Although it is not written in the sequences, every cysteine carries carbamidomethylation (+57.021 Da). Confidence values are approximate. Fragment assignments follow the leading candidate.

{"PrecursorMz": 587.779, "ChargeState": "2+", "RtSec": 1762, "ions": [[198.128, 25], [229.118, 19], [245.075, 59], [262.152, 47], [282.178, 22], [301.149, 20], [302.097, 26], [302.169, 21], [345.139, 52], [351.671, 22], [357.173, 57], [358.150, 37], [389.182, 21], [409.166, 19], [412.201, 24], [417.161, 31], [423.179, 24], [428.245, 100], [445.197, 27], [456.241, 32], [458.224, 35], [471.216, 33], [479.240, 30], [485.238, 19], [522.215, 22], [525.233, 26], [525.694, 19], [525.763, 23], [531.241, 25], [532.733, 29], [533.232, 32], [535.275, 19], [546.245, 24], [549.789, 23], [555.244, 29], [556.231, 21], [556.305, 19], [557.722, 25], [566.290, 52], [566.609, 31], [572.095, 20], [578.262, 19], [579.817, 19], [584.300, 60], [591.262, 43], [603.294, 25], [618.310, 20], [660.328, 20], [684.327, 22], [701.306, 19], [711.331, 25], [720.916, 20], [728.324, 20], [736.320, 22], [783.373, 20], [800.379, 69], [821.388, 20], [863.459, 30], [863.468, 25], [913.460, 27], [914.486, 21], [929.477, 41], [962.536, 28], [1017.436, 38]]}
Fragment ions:
- y5, 591.262
- b4, 357.173
- b5 +V, 456.241
- b7 +GA, 584.300
- b9 +SE, 800.379
- b10 +I, 913.460
- y2-NH3, 245.075
- y7-H2O, 701.306
- b7-H2O, 566.290
- a7, 556.305
- GASE internal, 345.139
Ranked matches:
- GALDVGASEINE 75%
Measured neutral mass: 1173.543 Da

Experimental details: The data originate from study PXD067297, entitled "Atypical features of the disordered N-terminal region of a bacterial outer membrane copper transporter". The sample analysed here came from Caulobacter vibrioides NA1000. Experimental condition: strain: NA1000; medium: PYE. Digestion: trypsin. Acquisition was done on timsTOF Pro.